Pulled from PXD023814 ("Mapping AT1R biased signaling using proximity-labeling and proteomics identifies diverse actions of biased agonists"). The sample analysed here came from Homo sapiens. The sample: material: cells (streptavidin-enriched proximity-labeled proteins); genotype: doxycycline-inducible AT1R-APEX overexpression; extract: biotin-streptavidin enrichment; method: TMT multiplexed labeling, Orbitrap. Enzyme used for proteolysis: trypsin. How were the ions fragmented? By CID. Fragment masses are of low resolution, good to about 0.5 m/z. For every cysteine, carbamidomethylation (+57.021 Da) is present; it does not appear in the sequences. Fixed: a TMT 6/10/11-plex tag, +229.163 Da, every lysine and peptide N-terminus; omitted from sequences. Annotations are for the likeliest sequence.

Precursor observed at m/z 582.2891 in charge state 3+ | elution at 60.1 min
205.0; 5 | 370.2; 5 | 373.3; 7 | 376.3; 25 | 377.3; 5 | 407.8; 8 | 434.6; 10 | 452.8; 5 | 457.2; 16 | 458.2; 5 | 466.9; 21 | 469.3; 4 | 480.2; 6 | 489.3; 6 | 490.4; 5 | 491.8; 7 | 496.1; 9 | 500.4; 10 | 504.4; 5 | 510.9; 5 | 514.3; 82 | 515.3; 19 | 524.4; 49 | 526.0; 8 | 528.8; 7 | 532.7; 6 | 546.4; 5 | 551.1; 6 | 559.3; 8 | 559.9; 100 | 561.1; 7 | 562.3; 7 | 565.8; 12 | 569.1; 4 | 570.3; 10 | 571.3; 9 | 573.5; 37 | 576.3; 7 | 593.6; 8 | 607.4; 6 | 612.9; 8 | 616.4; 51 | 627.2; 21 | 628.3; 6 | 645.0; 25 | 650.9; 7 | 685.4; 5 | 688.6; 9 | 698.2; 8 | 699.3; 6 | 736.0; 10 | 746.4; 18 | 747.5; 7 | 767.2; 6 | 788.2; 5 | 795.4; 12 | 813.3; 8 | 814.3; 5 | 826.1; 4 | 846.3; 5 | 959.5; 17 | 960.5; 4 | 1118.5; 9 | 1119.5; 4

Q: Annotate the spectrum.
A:
* 370.2 = y_3
* 457.2 = y_4
* 458.2 = y_4 M+1
* 466.9 = b_5^2
* 500.4 = y_9^2
* 514.3 = y_5
* 515.3 = y_5 M+1
* 524.4 = b_6^2
* 559.9 = b_7^2
* 607.4 = b_8-18^2
* 616.4 = b_8^2
* 627.2 = y_6
* 628.3 = y_6 M+1
* 645.0 = b_9^2
* 688.6 = b_10^2
* 736.0 = b_11-18^2
* 746.4 = b_4
* 747.5 = b_4 M+1
* 795.4 = b_12^2 or y_8-18
* 813.3 = y_8
* 814.3 = y_8 M+1
* 1118.5 = b_7
* 1119.5 = b_7 M+1

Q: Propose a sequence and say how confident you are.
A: ICDQWDALGSLTH (prob. 0.99)